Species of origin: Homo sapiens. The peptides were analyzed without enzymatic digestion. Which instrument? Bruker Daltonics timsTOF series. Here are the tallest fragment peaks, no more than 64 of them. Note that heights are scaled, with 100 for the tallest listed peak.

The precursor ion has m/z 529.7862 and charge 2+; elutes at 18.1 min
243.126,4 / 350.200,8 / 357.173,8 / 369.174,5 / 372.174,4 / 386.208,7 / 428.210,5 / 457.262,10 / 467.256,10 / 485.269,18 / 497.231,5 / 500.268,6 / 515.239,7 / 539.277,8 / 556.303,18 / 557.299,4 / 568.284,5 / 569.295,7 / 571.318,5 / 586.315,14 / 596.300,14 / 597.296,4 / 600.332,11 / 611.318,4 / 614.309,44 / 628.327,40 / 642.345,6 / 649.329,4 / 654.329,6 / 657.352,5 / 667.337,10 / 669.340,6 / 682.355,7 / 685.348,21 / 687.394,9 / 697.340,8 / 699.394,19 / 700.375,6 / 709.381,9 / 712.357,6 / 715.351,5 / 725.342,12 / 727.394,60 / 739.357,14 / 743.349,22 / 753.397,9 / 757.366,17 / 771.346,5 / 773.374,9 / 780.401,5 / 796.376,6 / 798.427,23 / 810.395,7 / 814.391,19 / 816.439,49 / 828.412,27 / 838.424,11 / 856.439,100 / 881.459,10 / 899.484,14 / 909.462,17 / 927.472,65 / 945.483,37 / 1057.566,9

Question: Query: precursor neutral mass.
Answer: Take the m/z, subtract 1.00728, multiply what remains by 2, and you get 1057.558 Da.

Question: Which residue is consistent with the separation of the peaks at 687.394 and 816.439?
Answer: It works out to 129.045, which fits glutamate (E) (residue mass 129.043).

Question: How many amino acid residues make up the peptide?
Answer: 10 amino acid residues.

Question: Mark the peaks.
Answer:
ion	m/z
y7	687.39
y8	816.44
y9	945.48
b3	372.17
b4	500.27
b6	628.33
b7	727.39
b8	856.44
b9	927.47
y8-H2O	798.43
b5-H2O	539.28
b7-H2O	709.38
b8-H2O	838.42
b9-H2O	909.46
a6	600.33
a7	699.39
a9	899.48
internal GAVE	357.17

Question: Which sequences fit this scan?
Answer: IEEKGAVEAL 0.99

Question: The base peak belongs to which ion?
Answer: mz=856.439; ion=b8; description=the first 8 residues (IEEKGAVE), charge 1+

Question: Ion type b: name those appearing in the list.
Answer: b3, b4, b6, b7, b8 and b9.

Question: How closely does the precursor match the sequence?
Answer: Taking 529.7900 as the calculated m/z, the error equals -7.3 ppm.